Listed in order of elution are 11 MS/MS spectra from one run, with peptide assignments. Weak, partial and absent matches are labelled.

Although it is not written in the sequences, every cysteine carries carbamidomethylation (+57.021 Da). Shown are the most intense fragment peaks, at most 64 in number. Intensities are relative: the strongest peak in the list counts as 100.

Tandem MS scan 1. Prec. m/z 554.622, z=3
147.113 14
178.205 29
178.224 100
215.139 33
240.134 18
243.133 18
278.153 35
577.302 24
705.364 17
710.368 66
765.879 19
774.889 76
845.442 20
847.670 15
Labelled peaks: y12++ (774.889); y11++ (710.368); y2 (278.153); a2 (215.139); y5 (577.302); y12-H2O++ (765.879); b2 (243.133); y6 (705.364); y1 (147.113)
Peptide candidates: {"IEK(gg)EQSKQAVEMK": "leaning, 75%", "IEKEQSK(gg)QAVEMK": "doubtful, 25%"}
Taxon: Homo sapiens
Precursor neutral mass: 1660.844 Da

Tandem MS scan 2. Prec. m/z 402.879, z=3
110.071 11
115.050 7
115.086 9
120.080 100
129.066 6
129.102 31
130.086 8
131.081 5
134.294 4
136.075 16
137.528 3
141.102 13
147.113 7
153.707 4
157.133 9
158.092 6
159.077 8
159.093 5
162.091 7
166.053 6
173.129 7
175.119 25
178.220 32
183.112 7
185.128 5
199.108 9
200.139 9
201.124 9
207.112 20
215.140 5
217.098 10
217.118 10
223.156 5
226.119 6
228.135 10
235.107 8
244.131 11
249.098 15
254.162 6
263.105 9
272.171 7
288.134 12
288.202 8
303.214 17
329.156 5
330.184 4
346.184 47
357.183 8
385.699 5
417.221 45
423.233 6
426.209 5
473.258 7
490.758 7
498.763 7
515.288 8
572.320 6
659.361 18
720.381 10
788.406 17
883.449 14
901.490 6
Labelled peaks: imm(F) (120.080); y4 (346.184); y5 (417.221); y1 (175.119); a2 (207.112); y6 (659.361); y7 (788.406); b3-H2O (288.134); b2-H2O (217.098); internal AL-CO (157.133); internal SA (159.077); b2 (235.107); internal GG (115.050); internal AG (129.066); y8 (901.490); y1-NH3 (158.092); internal SA-CO (131.081); internal AL (185.128); y7-H2O++ (385.699); y4-NH3 (329.156); y6++ (330.184)
Peptide candidates: {"FSALEK(gg)AGGGR": "confident, 99%"}
Modifications: a diglycine remnant of ubiquitin on K6
Taxon: Homo sapiens
Precursor neutral mass: 1205.615 Da

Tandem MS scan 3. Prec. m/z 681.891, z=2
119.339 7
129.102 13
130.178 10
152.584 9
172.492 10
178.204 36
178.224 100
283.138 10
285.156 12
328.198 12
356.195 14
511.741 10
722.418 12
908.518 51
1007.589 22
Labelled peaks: y7 (908.518); y8 (1007.589); b4 (356.195); y1-H2O (129.102); a4 (328.198); y5 (722.418); b3 (285.156)
Peptide candidates: {"VANAVSVK(gg)GIYK": "fairly confident, 90%"}
Modifications: a diglycine remnant of ubiquitin on K8
Taxon: Homo sapiens
Precursor neutral mass: 1361.767 Da

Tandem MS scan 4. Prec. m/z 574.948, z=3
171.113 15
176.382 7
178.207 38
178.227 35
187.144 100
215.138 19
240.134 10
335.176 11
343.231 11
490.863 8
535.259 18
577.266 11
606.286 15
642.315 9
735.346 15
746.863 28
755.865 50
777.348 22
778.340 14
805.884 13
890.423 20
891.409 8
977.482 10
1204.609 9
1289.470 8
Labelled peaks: y6 (777.348); y7 (890.423); b2 (171.113); y3 (343.231)
Peptide candidates: {"LGGEYAK(gg)LCCNPVK": "fairly confident, 90%"}
Modifications: a diglycine remnant of ubiquitin on K7
Taxon: Homo sapiens
Precursor neutral mass: 1721.822 Da

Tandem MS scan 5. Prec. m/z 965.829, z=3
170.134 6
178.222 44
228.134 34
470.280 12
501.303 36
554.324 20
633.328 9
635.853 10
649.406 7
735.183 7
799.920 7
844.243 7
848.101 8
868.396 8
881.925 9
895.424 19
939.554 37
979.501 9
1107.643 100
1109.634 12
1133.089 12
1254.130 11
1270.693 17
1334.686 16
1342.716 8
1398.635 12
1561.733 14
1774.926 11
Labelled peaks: y10 (1107.643); y8 (939.554); y4 (501.303); b2 (228.134); y10++ (554.324); y11 (1270.693); y22++ (1334.686); y8++ (470.280); y11++ (635.853); b4 (633.328)
Peptide candidates: {"VQYK(gg)SNCKPSTFAYPAPLEVPKEK": "leaning, 70%", "VQYKSNCK(gg)PSTFAYPAPLEVPKEK": "doubtful, 20%"}
Taxon: Homo sapiens
Precursor neutral mass: 2894.465 Da

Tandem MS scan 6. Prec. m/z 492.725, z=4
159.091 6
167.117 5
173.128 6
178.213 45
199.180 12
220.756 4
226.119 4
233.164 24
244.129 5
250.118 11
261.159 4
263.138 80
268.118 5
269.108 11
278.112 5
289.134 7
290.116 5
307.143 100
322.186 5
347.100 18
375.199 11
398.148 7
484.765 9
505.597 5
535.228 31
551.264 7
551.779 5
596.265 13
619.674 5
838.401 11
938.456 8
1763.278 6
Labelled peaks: y4 (535.228); b2 (269.108); y3 (375.199); b3 (398.148); y4++ (268.118); y2-NH3 (244.129); y2 (261.159)
Peptide candidates: {"MHESMK(gg)LFDSICNNK": "fairly confident, 90%"}
Modifications: a diglycine remnant of ubiquitin on K6
Precursor neutral mass: 1966.871 Da

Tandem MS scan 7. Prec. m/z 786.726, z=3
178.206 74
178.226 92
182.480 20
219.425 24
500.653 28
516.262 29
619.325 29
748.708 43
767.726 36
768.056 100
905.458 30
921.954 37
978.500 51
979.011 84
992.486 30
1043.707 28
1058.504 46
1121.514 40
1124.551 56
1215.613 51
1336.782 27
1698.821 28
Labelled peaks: y9 (1124.551); y16++ (978.500); y17++ (1058.504); b8 (1121.514); y15++ (921.954); b6 (905.458); b7 (992.486); b3 (516.262); y10++ (619.325)
Peptide candidates: {"K(gg)CLELFSELAEDKENYKK": "fairly confident, 90%"}
Modifications: a diglycine remnant of ubiquitin on K1
Taxon: Homo sapiens
Precursor neutral mass: 2357.156 Da

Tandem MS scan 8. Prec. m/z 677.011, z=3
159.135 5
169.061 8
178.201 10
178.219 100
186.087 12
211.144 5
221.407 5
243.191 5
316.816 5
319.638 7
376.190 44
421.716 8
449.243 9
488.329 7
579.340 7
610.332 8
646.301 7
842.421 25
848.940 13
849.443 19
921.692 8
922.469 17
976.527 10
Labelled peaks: y13++ iso1 (849.443); y14++ (922.469); y13++ (848.940); b2 (186.087); y8 (976.527); b2-NH3 (169.061)
Peptide candidates: {"GQFSEVYK(gg)ATCLLDRK": "tentative, 60%", "something else": "tentative, 40%"}
Precursor neutral mass: 2028.011 Da

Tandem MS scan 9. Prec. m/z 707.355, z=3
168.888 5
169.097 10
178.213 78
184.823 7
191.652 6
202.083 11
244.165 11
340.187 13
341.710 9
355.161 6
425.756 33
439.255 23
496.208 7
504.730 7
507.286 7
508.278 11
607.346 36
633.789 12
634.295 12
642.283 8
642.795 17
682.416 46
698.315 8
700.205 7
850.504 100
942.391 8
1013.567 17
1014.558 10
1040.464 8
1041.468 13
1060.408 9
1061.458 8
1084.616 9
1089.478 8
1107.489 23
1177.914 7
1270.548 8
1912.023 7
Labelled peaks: y8 (850.504); y6 (682.416); internal PAPLEV (607.346); y8++ (425.756); internal PLEV (439.255); b9 (1107.489); y9 (1013.567); internal PLE (340.187); b2 (202.083); internal PAPLE (508.278); y2 (244.165); internal PA (169.097); y6++ (341.710); y10 (1084.616); b10 (1270.548); b9-H2O (1089.478); y9++ (507.286)
Peptide candidates: {"SNCK(gg)PSTFAYPAPLEVPK": "fairly confident, 90%"}
Modifications: a diglycine remnant of ubiquitin on K4
Taxon: Homo sapiens
Precursor neutral mass: 2119.043 Da

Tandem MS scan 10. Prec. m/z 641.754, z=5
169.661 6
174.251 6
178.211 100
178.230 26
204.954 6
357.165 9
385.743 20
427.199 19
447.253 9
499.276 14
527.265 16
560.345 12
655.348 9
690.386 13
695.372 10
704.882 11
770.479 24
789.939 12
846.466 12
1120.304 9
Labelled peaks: y7 (770.479); y7++ (385.743); y5 (560.345); y4 (447.253)
Peptide candidates: {"VAIEHLDK(gg)ISDSVLVDIKDTEPLIQTAK": "doubtful, 30%", "VAIEHLDKISDSVLVDIK(gg)DTEPLIQTAK": "doubtful, 25%", "something else": "tentative, 45%"}
Precursor neutral mass: 3203.734 Da

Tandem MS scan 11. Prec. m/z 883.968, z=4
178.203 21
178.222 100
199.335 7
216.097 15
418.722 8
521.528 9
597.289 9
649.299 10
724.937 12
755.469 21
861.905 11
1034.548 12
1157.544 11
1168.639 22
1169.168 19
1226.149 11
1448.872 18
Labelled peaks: y20++ (1168.639); y7 (755.469); y12 (1448.872); b2 (216.097); y12++ (724.937)
Peptide candidates: {"NTPSPDVTLGTNPGTEDIQFPIQK(gg)IPLGLDLK": "tentative, 60%", "something else": "tentative, 40%"}
Precursor neutral mass: 3531.843 Da

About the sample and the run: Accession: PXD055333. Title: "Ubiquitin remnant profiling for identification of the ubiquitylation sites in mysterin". The sample analysed here came from Homo sapiens. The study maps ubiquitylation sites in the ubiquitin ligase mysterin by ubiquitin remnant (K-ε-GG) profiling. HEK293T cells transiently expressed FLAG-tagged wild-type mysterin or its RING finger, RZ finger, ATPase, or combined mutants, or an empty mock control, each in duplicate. Conditions of this sample: strain: HEK293T; material: cells; genotype: mysterin wild type overexpression; extract: K-ε-GG ubiquitin remnant peptide enrichment. Proteolytic enzyme: trypsin. Instrument used: Orbitrap Fusion Lumos. Fragmentation used: HCD.